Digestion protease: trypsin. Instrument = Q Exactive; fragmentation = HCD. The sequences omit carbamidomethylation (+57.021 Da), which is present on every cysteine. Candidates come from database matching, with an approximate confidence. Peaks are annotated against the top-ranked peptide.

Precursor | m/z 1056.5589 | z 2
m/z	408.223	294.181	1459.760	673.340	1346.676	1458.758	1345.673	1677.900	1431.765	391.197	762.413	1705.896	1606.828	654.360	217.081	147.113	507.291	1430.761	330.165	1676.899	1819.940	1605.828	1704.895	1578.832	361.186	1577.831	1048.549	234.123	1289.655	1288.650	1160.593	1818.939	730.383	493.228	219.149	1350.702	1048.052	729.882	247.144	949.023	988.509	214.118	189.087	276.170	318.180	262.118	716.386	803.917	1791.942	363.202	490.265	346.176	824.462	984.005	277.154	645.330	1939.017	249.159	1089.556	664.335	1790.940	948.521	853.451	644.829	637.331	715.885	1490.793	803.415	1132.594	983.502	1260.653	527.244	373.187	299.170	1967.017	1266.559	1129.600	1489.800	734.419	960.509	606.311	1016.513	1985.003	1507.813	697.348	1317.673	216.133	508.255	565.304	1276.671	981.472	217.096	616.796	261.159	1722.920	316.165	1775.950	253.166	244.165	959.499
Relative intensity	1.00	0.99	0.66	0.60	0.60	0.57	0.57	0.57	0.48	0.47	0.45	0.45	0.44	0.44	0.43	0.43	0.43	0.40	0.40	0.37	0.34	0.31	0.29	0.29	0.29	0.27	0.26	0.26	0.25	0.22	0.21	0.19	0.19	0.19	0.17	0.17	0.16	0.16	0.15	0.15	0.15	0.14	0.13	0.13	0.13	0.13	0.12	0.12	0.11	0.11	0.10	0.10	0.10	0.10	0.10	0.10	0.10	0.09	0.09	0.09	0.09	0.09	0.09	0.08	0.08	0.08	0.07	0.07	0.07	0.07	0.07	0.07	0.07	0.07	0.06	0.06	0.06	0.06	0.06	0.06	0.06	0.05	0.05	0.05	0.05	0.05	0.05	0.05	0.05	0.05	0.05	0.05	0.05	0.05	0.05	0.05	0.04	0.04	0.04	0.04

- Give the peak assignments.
    147.113 y1
  294.181 y2
  408.223 y3
  507.291 y4
  654.360 y5
  824.462 y7
  1350.702 y12
  948.521 y16++
  217.081 b2
  330.165 b3
  493.228 b4
  606.311 b5
  762.413 b6
  988.509 b8
  1089.556 b9
  1160.593 b10
  1288.650 b11
  644.829 b11++
  1345.673 b12
  673.340 b12++
  1458.758 b13
  729.882 b13++
  1605.828 b14
  803.415 b14++
  1704.895 b15
  1818.939 b16
  983.502 b17++
  276.170 y2-H2O
  277.154 y2-NH3
  391.197 y3-NH3
  490.265 y4-NH3
  637.331 y5-NH3
  664.335 b12-H2O++
  189.087 a2
  734.419 a6
  960.509 a8
  1132.594 a10
  1260.653 a11
  1317.673 a12
  1430.761 a13
  1577.831 a14
  1676.899 a15
  1790.940 a16
  1048.052 p-NH3++
  214.118 VN internal
  219.149 FV-CO internal
  234.123 NF-CO internal
  247.144 FV internal
  261.159 IF internal
  262.118 NF internal
  299.170 QGI internal
  318.180 GIF internal
  361.186 FVN internal
  508.255 FVNF internal
  527.244 PETAQ internal
  645.330 b11++ iso1
  730.383 b13++ iso1
  803.917 b14++ iso1
  949.023 y16++ iso1
  984.005 b17++ iso1
  1048.549 p-NH3++ iso1
  1289.655 b11 iso1
  1346.676 b12 iso1
  1431.765 a13 iso1
  1459.760 b13 iso1
  1578.832 a14 iso1
  1606.828 b14 iso1
  1677.900 a15 iso1
  1705.896 b15 iso1
  1791.942 a16 iso1
  1819.940 b16 iso1

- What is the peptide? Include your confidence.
  1. SEIYLRPETAQGIFVNFK (99%)

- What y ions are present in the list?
  y1, y2, y3, y4, y5, y7, y12 and y16.

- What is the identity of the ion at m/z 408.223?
  At m/z 408.223 the ion is y3, which denotes the last 3 residues (NFK), charge 1+.

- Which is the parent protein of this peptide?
  Glycine--tRNA ligase (glyQS, A3DF15, Acetivibrio thermocellus), residues 167 to 184.